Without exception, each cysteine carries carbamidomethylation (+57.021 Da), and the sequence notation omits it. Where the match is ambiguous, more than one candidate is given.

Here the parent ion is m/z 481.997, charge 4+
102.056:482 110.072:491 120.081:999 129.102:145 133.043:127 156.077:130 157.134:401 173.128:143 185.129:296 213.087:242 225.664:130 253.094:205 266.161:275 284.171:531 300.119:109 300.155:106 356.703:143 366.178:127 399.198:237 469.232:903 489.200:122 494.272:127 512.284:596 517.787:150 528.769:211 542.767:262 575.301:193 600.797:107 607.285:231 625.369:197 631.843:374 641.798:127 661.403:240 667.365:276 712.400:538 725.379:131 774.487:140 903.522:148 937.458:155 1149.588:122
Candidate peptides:
1) HKLVCSPDFESLLDHK [secure]
Mods: only the fixed ones
Chemical formula: C85H133N23O26S
Monoisotopic mass: 1923.9513 Da
Intensity explained: 71%
Bonds covered: 9 of 15
Organism: Homo sapiens
Observed mass: 1923.959 Da
Order not fixed by the main ion series: H1-K2, L3-S6, P7-D8, H15-K16
Assigned peaks: 102.056 (imm. E), 110.072 (imm. H), 120.081 (imm. F), 129.102 (y1-H2O), 133.043 (imm. C(cam)), 213.087 (int(PD)), 253.094 (int(DH)), 266.161 (b2), 284.171 (y2), 300.119 (int(SPD)), 356.703 (y6++), 366.178 (int(LDH)), 399.198 (y3), 469.232 (b8++), 489.200 (int(PDFE)), 494.272 (y4-H2O), 512.284 (y4), 542.767 (b9++), 600.797 (y10++), 607.285 (b10++), 625.369 (y5), 641.798 (b11-H2O++), 712.400 (y6), 725.379 (b6), 937.458 (b8)

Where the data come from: Sample organism: Homo sapiens. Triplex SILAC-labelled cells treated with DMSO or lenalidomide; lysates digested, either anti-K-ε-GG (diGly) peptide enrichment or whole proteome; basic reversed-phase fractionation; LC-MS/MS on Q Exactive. Recorded for this sample: extract: whole proteome; method: triplex SILAC (light/medium/heavy), basic reversed-phase fractionation, Q Exactive; silac mix: light DMSO, medium lenalidomide 1 uM, heavy lenalidomide 10 uM; fraction: 11. Digestion was done with trypsin. For these spectra the fragmentation method was HCD.